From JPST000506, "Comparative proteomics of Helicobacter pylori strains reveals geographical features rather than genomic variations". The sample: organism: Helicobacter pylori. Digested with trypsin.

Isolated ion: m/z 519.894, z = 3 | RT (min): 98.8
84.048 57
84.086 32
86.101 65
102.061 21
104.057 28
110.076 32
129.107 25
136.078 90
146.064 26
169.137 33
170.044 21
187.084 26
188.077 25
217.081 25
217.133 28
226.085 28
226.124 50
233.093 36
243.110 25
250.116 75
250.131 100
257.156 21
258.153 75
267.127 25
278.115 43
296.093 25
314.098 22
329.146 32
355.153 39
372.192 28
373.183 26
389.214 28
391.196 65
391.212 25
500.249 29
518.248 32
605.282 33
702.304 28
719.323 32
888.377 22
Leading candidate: NYLMMGENSENQK (prob. 99%)
Formula: C63H100N18O24S2
Theoretical neutral mass: 1556.6599 Da
Bond coverage: 6 of 12
From protein: DUF262 domain-containing protein (HGK51_03090, A0ABD7CCT6)
Protein positions: 215-227
Fragment matches:
136.078,imm. Y
250.116,a2
257.156,y2-H2O
278.115,b2
372.192,y3-NH3
373.183,b3-H2O
389.214,y3
391.196,b3
500.249,y4-H2O
518.248,y4
605.282,y5
702.304,y6-NH3
719.323,y6
888.377,y8-NH3